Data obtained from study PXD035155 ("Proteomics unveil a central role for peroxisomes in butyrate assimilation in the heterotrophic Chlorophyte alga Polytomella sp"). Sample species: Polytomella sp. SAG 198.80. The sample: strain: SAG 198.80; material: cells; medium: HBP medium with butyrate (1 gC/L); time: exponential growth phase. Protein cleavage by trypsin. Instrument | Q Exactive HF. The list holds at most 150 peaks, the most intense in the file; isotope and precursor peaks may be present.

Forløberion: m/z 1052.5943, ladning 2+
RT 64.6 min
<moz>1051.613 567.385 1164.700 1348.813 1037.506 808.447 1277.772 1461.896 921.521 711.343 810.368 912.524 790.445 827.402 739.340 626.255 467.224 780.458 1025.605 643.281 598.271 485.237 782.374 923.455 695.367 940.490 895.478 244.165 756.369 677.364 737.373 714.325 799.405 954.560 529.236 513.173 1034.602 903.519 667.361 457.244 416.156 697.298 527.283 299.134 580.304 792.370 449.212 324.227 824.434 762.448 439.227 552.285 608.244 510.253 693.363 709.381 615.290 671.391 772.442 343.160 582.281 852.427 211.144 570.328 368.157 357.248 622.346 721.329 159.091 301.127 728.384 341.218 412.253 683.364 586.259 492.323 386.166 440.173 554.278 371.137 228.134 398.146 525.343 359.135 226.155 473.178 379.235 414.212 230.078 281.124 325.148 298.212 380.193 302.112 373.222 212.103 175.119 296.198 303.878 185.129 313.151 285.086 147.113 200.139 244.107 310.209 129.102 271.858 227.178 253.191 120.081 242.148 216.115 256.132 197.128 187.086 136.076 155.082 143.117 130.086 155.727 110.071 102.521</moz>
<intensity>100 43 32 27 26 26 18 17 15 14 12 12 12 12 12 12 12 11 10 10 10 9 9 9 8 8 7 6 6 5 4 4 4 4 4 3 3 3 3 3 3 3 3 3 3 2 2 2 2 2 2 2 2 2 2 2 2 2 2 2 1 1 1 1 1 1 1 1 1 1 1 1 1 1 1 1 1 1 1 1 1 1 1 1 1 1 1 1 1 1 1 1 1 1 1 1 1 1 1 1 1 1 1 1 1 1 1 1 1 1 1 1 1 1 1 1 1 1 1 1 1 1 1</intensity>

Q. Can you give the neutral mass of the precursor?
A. Applying (m/z − 1.00728) × 2 yields 2103.174 Da.

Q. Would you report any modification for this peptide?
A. Modifications to report: none.

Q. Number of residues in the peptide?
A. 21 amino acid residues.

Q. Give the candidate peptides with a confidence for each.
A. GGWDNLLAIIPGGSSVPLLPK (0.99)

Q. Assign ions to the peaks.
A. y5 at 567.385; y12 at 1164.700; y14 at 1348.813; y13 at 1277.772; y15 at 1461.896; b8-NH3 at 810.368; b8 at 827.402; b7-NH3 at 739.340; b6-NH3 at 626.255; b6 at 643.281; int PGGSSV at 485.237; b9-NH3 at 923.455; b9 at 940.490; y2 at 244.165; b7 at 756.369; a8 at 799.405; y10 at 954.560; int WDNL at 529.236; b5-NH3 at 513.173; b4 at 416.156; int PGGS at 299.134; int IIP at 324.227; a6 at 615.290; int DNL at 343.160; int IP at 211.144; y3 at 357.248; immonium W at 159.091; b3 at 301.127; int NLL at 341.218; int NLLA at 412.253; int PGGSS at 386.166; int NL at 228.134; b4-H2O at 398.146; int GWD at 359.135; y2-H2O at 226.155; int GWDN at 473.178; int DN at 230.078; int LLA at 298.212; int WD at 302.112; int PGG at 212.103; int LA at 185.129; y1 at 147.113; int NL-CO at 200.139; int GW at 244.107; int VPL at 310.209; y1-H2O at 129.102; int GW-CO at 216.115; int VP at 197.128; int PG at 155.082; y1-NH3 at 130.086

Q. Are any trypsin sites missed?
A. Zero.

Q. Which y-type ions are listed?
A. y1, y2, y3, y5, y10, y12, y13, y14 and y15.

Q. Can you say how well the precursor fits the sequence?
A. Since the calculated m/z is 1052.5937, the error works out to +0.6 ppm.

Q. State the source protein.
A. NADH dehydrogenase [ubiquinone] flavoprotein 1, mitochondrial (PPAR00522_LOCUS14001, A0A7S0V3A3, Polytomella parva), residues 314 to 334.